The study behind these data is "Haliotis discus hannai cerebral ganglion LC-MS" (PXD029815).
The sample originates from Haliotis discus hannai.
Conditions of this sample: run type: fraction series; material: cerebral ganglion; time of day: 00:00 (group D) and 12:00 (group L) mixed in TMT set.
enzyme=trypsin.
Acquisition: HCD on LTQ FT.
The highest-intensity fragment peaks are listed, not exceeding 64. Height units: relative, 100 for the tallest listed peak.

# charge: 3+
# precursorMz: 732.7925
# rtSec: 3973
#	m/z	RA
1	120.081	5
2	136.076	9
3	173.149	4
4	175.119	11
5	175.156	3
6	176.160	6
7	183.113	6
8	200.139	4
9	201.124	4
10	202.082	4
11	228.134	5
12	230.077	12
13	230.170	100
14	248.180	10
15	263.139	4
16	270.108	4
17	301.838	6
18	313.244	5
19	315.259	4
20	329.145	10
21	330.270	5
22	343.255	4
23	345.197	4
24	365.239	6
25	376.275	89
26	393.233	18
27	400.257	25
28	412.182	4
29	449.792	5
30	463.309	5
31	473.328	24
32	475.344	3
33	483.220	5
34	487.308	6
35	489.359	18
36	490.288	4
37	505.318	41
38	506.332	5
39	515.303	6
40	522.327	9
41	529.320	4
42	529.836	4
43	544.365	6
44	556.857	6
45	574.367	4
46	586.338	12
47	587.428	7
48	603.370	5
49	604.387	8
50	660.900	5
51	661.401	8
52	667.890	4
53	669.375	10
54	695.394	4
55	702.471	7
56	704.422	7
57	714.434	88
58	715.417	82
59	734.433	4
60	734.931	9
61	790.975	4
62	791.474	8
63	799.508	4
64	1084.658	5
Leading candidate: (+229.16)-K(+229.16)PDVITPN(+0.98)GLNVIK(+229.16) (90%)
Modified residues: a TMT 6/10/11-plex tag on the N-terminus, a TMT 6/10/11-plex tag on K1, deamidation on N8 and a TMT 6/10/11-plex tag on K14 | Molecular formula: C92[13C]12H177N20[15N]3O27 | Backbone bonds with an ion: 8 of 13 | Protein: Glycogen [starch] synthase (Gys, A0A4P2VNX2) | Position in protein: 282-295
What each peak is:
230.170  cleaved tag
270.108  internal PN(+0.98)G
376.275  y1+
400.257  b3++
449.792  b4++
489.359  y2+
506.332  b5++
556.857  b6++
587.428  b1+
702.471  y4+
799.508  b3+
1084.658  y8+